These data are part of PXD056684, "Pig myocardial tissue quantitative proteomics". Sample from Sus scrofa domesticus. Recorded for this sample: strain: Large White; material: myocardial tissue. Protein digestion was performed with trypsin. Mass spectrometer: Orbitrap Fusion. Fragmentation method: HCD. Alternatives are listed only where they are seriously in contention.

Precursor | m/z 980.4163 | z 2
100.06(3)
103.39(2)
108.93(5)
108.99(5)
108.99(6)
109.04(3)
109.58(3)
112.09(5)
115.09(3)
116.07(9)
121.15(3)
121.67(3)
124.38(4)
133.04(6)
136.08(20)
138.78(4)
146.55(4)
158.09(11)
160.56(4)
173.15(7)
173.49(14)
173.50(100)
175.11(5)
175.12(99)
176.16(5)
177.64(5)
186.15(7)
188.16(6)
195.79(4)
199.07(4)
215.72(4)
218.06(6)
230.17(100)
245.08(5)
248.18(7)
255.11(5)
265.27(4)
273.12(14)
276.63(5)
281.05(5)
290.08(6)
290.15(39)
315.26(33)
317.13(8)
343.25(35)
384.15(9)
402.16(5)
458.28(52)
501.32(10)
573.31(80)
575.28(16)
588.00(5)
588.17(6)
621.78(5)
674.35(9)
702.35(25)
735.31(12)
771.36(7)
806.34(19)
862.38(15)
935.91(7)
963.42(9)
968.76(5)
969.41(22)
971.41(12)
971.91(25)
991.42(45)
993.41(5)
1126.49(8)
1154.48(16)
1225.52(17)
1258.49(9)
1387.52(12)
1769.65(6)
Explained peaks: [(112.09, "immonium R-NH3"), (133.04, "immonium C(cam)"), (136.08, "immonium Y"), (158.09, "y1-NH3"), (175.12, "y1"), (218.06, "int. C(cam)G"), (230.17, "intact tag"), (245.08, "int. DE"), (273.12, "y2-NH3"), (290.08, "int. EC(cam)"), (290.15, "y2"), (315.26, "a1"), (317.13, "int. C(cam)GV"), (343.25, "b1"), (402.16, "y3-NH3"), (458.28, "b2"), (573.31, "b3"), (575.28, "y5"), (674.35, "a4"), (702.35, "b4"), (735.31, "y6"), (806.34, "y7"), (862.38, "b5"), (963.42, "a6"), (969.41, "y8"), (971.41, "precursor-H2O++"), (971.91, "precursor-NH3++"), (991.42, "b6"), (1126.49, "a7"), (1154.48, "b7"), (1225.52, "b8"), (1258.49, "y10"), (1387.52, "y11")]
Top candidate: (tmt)-LDDEC(cam)EYAC(cam)GVEDR
Confidence in the match: 99%
Other contenders: none found
Calculated mass: 1958.8189 Da
Explained intensity: 72%
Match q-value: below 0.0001